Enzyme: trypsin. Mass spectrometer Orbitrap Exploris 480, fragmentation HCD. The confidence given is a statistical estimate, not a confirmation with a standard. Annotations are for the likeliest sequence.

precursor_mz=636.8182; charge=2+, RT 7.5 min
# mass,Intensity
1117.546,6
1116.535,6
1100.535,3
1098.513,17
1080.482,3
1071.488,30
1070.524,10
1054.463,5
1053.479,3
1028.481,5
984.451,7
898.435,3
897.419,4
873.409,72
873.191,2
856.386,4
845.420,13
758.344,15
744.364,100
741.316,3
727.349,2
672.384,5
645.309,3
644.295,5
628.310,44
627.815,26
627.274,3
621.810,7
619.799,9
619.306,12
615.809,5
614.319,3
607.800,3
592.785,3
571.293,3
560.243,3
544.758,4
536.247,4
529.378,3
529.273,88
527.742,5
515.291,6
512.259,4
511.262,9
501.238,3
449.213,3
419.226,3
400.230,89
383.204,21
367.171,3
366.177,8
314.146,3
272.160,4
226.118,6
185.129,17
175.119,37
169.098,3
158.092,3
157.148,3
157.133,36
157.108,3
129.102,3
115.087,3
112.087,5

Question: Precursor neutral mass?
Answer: The value is 1271.622 Da, the product of (m/z − 1.00728) and 2.

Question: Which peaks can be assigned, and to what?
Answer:
y_1 175.119
y_3 400.230
y_4 529.273
y_5 644.295
y_6 758.344
y_8 2+ 501.238
y_9 2+ 544.758
b_2 185.129
b_3 272.160
b_5 515.291
b_7 744.364
b_8 873.409
b_10 1098.513
y_1-H2O 157.108
y_1-NH3 158.092
y_3-NH3 383.204
y_4-H2O 511.262
y_5-NH3 627.274
y_6-NH3 741.316
y_7-NH3 897.419
y_7-NH3 2+ 449.213
y_8-NH3 984.451
y_9-NH3 1071.488
y_9-NH3 2+ 536.247
y_10-NH3 2+ 592.785
b_8-NH3 856.386
a_2 157.133
a_10 1070.524
parent-H2O 2+ 627.815
parent-NH3 2+ 628.310
internal PQ 226.118
imm(R-NH3) 112.087

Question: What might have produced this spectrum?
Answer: ALSSRNDEPQR
Posterior probability: 0.99
Close rivals: nothing close

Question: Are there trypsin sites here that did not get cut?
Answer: Cleavage was missed after R5, for a total of 1.